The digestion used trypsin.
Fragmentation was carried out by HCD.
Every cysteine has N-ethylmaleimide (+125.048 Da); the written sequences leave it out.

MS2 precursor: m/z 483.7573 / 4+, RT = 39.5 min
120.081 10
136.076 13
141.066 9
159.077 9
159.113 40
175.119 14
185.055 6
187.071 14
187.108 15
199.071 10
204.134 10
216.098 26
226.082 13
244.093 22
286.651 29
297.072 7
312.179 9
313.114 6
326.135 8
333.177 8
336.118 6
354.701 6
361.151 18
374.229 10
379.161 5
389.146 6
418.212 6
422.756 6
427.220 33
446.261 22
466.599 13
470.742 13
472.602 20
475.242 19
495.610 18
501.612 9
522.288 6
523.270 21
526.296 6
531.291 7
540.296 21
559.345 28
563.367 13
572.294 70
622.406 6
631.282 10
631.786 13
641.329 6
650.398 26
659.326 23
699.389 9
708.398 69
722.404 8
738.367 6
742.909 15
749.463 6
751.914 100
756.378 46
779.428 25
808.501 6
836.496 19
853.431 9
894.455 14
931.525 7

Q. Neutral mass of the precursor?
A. Multiplying (m/z − 1.00728) by 4 gives a neutral mass of 1931.000 Da.

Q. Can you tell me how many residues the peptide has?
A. 17 residues long.

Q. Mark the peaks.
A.
175.119,y1 +R
312.179,y2 +H
475.242,y3 +Y
572.294,y4 +P
286.651,y4²⁺
659.326,y5 +S
756.378,y6 +P
853.431,y7 +P
427.220,y7²⁺
708.398,y12²⁺
472.602,y12³⁺
751.914,y13²⁺ +S
501.612,y13³⁺
244.093,b2 +NE
540.296,b10²⁺
738.367,y6-H2O
418.212,y7-H2O²⁺
699.389,y12-H2O²⁺
742.909,y13-H2O²⁺
226.082,b2-H2O
313.114,b3-H2O
531.291,b10-H2O²⁺
216.098,a2
159.113,int SV-CO
187.108,int SV
563.367,int PVRPL
136.076,Imm-Y

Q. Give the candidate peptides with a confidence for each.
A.
1) NESVSPVRPLPPSPYHR (prob. 99%)
Likely also present: ADGYILEGK, 2+, precursor 483.25. Ions: b2 187.071, y2 204.134, y3 333.177, y4 446.261, y5 559.345, y6 722.404, y7 779.428, y8 894.455